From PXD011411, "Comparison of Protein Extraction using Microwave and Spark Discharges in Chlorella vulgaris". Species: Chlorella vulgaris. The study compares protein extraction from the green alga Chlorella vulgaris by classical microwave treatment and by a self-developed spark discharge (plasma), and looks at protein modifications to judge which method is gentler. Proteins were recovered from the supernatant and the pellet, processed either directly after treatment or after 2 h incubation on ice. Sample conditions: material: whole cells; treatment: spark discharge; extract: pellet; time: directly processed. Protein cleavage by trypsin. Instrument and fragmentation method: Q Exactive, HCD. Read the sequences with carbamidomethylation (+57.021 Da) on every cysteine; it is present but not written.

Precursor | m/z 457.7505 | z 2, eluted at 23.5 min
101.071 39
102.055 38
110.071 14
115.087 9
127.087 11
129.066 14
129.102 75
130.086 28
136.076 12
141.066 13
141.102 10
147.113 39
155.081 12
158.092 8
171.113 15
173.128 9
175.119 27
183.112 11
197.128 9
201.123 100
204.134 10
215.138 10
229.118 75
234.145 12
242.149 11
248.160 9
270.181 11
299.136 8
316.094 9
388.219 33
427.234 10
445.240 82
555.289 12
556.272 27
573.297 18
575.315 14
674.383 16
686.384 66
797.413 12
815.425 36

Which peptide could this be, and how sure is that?
VELQGPGSK
Confidence in the match: 0.99

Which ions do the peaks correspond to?
201.123: a2+; 445.240: y5+; 229.118: b2+; 129.102: y1-H2O+; 686.384: y7+; 101.071: immonium Q; 147.113: y1+; 102.055: immonium E; 815.425: y8+; 388.219: y4+; 130.086: y1-NH3+; 556.272: y6-NH3+; 573.297: y6+; 797.413: y8-H2O+; 155.081: int. GP; 234.145: y2+; 555.289: y6-H2O+; 127.087: int. GP-CO; 242.149: int. LQ; 427.234: y5-H2O+; 299.136: int. GPGS